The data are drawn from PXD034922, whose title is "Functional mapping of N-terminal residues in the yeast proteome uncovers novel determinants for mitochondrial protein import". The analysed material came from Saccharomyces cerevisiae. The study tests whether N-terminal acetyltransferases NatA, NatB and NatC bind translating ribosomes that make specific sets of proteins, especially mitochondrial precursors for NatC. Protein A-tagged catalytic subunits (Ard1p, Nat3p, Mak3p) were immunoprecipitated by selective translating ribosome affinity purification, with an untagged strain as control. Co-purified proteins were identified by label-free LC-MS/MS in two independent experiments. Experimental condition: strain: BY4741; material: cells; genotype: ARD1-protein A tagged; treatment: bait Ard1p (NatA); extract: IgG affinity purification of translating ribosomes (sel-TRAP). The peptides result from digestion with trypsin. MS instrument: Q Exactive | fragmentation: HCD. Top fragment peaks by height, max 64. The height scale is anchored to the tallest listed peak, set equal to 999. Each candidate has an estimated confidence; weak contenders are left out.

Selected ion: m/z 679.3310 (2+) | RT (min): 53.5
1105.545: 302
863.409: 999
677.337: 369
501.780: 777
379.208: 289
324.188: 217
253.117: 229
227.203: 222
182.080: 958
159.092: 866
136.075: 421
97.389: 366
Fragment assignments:
ion	m/z
b(7)	863.409
y(1)	182.080
immonium W	159.092
immonium Y	136.075
b(6)	677.337
b(9)	1105.545
b(3)	379.208
y(2)	253.117
Suggested sequence: HQLPSNWIEAY
P(correct): 99%
Not ruled out: -
Formula: C63H88N16O18; Monoisotopic mass: 1356.6463 Da; Precursor mass error: +0.9 ppm; Matched intensity: 74%; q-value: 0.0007; From protein: Clustered mitochondria protein 1 (CLU1, Q03690); Location: 895-905; Species: Saccharomyces cerevisiae; Precursor neutral mass: 1356.647 Da; Specificity: one end was not made by the enzyme; Order not fixed by the main ion series: H1-L3, P4-N6, I8-E9